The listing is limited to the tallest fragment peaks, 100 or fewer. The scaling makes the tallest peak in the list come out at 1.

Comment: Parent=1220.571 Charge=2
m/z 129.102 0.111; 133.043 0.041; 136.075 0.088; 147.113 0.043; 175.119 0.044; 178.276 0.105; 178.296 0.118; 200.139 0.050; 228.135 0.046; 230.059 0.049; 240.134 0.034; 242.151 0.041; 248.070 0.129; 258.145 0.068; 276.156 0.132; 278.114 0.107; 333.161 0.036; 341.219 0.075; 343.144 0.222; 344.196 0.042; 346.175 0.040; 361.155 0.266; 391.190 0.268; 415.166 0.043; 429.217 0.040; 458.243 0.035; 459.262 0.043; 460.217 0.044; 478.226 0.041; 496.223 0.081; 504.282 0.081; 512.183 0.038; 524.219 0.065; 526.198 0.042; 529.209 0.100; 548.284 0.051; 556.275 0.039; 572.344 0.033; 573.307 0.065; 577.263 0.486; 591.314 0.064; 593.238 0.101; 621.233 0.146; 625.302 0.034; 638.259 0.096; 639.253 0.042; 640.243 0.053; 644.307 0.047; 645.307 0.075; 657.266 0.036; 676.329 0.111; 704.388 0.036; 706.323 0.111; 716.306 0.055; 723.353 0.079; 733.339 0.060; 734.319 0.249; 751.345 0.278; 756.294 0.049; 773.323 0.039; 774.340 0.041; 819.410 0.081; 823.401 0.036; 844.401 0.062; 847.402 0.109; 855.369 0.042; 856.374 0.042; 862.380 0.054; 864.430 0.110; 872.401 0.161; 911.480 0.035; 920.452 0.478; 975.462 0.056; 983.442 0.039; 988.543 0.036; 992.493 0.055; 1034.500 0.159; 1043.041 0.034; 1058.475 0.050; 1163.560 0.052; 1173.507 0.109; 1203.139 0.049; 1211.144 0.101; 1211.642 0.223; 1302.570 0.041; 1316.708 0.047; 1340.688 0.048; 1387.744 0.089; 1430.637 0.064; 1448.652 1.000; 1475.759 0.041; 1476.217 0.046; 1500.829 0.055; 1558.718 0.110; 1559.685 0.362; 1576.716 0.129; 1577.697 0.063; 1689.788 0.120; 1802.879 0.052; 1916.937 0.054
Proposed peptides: {"C[+57.0215]SLYNLIQPMGENPFVWDEK": "99%"}
Modifications: carbamidomethylation on C1; Chemical formula: C110H162N26O33S2; Matched intensity: 68%; Organism: Mus musculus; Order not fixed by the main ion series: C1-S2, P9-E12
Peak identities: y12 at 1448.652, y4 at 577.263, y7 at 920.452, y13-NH3 at 1559.685, b6 at 751.345, y3 at 391.190, b3 at 361.155, b6-NH3 at 734.319, b3-H2O at 343.144, y8 at 1034.500, b5-NH3 at 621.233, y2 at 276.156, y13 at 1576.716, b2 at 248.070, y14 at 1689.788, y1-H2O at 129.102, y5 at 676.329, y13-H2O at 1558.718, b7 at 864.430, b7-NH3 at 847.402, int YN at 278.114, int PMGEN at 529.209, b5 at 638.259, imm. Y at 136.075, a4 at 496.223, int LYNL at 504.282, a6 at 723.353, int NLI at 341.219, int PFVWD at 645.307, y2-H2O at 258.145, b4 at 524.219, y12-H2O at 1430.637, b6-H2O at 733.339, b8-NH3 at 975.462, b8 at 992.493, y16 at 1916.937, y15 at 1802.879, int NL-CO at 200.139, b2-H2O at 230.059, int NL at 228.135, y1 at 147.113, int PMGE at 415.166, int PFV at 344.196, a1 at 133.043, int IQ at 242.151, y6 at 823.401, a3 at 333.161, int NPFV at 458.243

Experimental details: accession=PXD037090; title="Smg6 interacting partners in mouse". Organism: Mus musculus. Conditions of this sample: material: chromatoid body from testis; genotype: Smg6 germ-cell conditional knockout (Ngn3-Cre); extract: DDX4 immunoprecipitation (chromatoid body isolation). The proteins were cleaved with trypsin. MS2 spectra: HCD, acquired on LTQ Orbitrap Elite.